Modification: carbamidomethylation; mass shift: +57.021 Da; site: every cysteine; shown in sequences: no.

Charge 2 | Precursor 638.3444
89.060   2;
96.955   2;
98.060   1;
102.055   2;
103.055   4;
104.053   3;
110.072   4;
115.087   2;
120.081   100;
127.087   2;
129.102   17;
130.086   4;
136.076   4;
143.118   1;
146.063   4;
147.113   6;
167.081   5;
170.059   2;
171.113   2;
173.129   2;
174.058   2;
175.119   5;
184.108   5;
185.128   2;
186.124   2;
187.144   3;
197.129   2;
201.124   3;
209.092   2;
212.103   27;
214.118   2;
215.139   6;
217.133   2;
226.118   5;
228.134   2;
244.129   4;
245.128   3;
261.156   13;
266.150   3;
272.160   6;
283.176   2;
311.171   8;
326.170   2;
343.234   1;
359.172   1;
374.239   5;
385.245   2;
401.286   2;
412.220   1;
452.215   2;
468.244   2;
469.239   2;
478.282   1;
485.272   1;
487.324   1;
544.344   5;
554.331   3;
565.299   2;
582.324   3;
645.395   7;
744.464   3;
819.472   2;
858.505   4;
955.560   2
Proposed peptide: (ac)-MFPNVTGLLNK - secure, 99%
Modifications: acetylation on the N-terminus | Calculated monoisotopic mass: 1274.6693 Da | Intensity explained: 77% | Bonds covered: 10 of 10 | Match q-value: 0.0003 | Measured neutral mass: 1274.674 Da | Residues whose order the peaks leave open: none
Fragment ions:
89.060   2 (unknown);
96.955   2 (unknown);
98.060   1 (unknown);
102.055   2 (unknown);
103.055   4 (unknown);
104.053   3 (M immonium);
110.072   4 (unknown);
115.087   2 (unknown);
120.081   100 (F immonium);
127.087   2 (unknown);
129.102   17 (y1-H2O);
130.086   4 (y1-NH3);
136.076   4 (unknown);
143.118   1 (GL-CO internal);
146.063   4 (a1);
147.113   6 (y1);
167.081   5 (unknown);
170.059   2 (unknown);
171.113   2 (GL internal);
173.129   2 (VT-CO internal);
174.058   2 (b1);
175.119   5 (unknown);
184.108   5 (PN-CO internal);
185.128   2 (unknown);
186.124   2 (NV-CO internal);
187.144   3 (unknown);
197.129   2 (unknown);
201.124   3 (VT internal);
209.092   2 (unknown);
212.103   27 (PN internal);
214.118   2 (NV internal);
215.139   6 (unknown);
217.133   2 (FP-CO internal);
226.118   5 (unknown);
228.134   2 (LN internal);
244.129   4 (y2-NH3);
245.128   3 (FP internal);
261.156   13 (y2);
266.150   3 (unknown);
272.160   6 (TGL internal);
283.176   2 (unknown);
311.171   8 (PNV internal);
326.170   2 (unknown);
343.234   1 (unknown);
359.172   1 (FPN internal);
374.239   5 (y3);
385.245   2 (TGLL internal);
401.286   2 (unknown);
412.220   1 (PNVT internal);
452.215   2 (unknown);
468.244   2 (unknown);
469.239   2 (PNVTG internal);
478.282   1 (y9²⁺);
485.272   1 (unknown);
487.324   1 (y4);
544.344   5 (y5);
554.331   3 (unknown);
565.299   2 (unknown);
582.324   3 (PNVTGL internal);
645.395   7 (y6);
744.464   3 (y7);
819.472   2 (unknown);
858.505   4 (y8);
955.560   2 (y9)

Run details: The protease here was trypsin. The method of fragmentation was HCD.